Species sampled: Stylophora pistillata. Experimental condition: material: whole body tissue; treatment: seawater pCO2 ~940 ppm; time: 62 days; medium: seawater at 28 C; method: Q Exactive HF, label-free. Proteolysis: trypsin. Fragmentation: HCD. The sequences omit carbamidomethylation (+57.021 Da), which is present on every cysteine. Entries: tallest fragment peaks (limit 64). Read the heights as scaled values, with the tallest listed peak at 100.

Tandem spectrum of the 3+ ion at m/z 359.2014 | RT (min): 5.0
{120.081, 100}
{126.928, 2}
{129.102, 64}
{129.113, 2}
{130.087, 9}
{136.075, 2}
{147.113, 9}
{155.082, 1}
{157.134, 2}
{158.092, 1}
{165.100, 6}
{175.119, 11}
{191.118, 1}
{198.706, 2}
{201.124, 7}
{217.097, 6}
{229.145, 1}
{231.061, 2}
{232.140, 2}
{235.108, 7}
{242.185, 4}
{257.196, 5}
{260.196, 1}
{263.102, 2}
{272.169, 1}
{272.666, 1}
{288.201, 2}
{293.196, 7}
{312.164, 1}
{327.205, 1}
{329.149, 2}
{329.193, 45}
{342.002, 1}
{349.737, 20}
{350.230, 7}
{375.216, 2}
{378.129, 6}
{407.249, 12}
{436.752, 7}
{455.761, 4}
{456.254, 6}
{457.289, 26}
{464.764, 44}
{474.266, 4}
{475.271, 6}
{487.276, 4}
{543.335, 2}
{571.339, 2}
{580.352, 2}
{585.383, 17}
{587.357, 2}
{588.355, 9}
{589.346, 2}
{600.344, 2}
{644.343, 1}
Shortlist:
* FDDIKKPGR 0.99
Molecular formula: C48H78N14O14
Theoretical neutral mass: 1074.5822 Da
Precursor error: +0.2 ppm
Matched intensity: 67%
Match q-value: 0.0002
Protein match: Endoplasmic reticulum resident protein 44 (Erp44, A0A2B4S150)
Observed mass: 1074.582 Da
Residues whose order the peaks leave open: none
Interpreted peaks: immonium F (120.081) | immonium R (129.113) | internal PG (155.082) | y_1-NH3 (158.092) | y_3++ (165.100) | y_1 (175.119) | y_4++ (229.145) | internal DD (231.061) | y_2 (232.140) | a_2 (235.108) | internal IK (242.185) | internal KK (257.196) | b_2 (263.102) | y_5++ (293.196) | y_3-NH3 (312.164) | y_3 (329.193) | y_6++ (349.737) | b_3 (378.129) | y_7++ (407.249) | y_8-H2O++ (455.761) | y_8-NH3++ (456.254) | y_4 (457.289) | y_8++ (464.764) | y_5 (585.383)